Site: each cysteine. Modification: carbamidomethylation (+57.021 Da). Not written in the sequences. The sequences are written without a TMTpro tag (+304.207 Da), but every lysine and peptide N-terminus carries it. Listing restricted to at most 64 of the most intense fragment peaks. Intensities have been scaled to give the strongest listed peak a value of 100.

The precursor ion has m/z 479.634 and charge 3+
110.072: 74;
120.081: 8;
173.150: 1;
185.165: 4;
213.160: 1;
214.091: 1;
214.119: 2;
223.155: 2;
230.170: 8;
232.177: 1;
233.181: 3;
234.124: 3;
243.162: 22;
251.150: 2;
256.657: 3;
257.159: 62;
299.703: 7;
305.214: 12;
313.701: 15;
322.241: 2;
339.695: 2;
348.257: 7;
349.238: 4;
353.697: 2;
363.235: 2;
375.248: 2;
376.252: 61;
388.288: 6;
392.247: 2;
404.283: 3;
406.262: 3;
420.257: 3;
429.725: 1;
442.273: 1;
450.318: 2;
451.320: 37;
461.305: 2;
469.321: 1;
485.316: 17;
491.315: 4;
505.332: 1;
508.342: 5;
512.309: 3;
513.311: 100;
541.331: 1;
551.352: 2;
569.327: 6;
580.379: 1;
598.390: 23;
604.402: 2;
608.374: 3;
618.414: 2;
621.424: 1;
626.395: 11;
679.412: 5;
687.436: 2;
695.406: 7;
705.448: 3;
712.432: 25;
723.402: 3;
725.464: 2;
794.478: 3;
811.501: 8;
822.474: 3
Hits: {"AHLVNFK": "tentative, 50%", "ALHVNFK": "speculative, 25%", "another sequence or form": "speculative, 25%"}
Peak identities (best match): 451.320 y1 | 598.390 y2 | 712.432 y3 | 811.501 y4 | 376.252 b1 | 513.311 b2 | 257.159 b2^2 | 626.395 b3 | 313.701 b3^2 | 725.464 b4 | 363.235 b4^2 | 420.257 b5^2 | 580.379 y2-H2O | 695.406 y3-NH3 | 794.478 y4-NH3 | 822.474 b5-NH3 | 348.257 a1 | 485.316 a2 | 185.165 int(LV-CO) | 213.160 int(LV) | 214.119 int(VN) | 223.155 int(HL-CO) | 251.150 int(HL) | 110.072 imm H | 120.081 imm F | 305.214 cleaved tag

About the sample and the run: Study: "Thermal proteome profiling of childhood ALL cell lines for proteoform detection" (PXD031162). Derived from Homo sapiens. Conditions of this sample: material: cells; health: childhood B cell precursor acute lymphoblastic leukemia; extract: soluble protein after heat treatment; fraction: 56. Enzymatic digestion was performed using trypsin. Instrument: Q Exactive HF (fragmentation by HCD).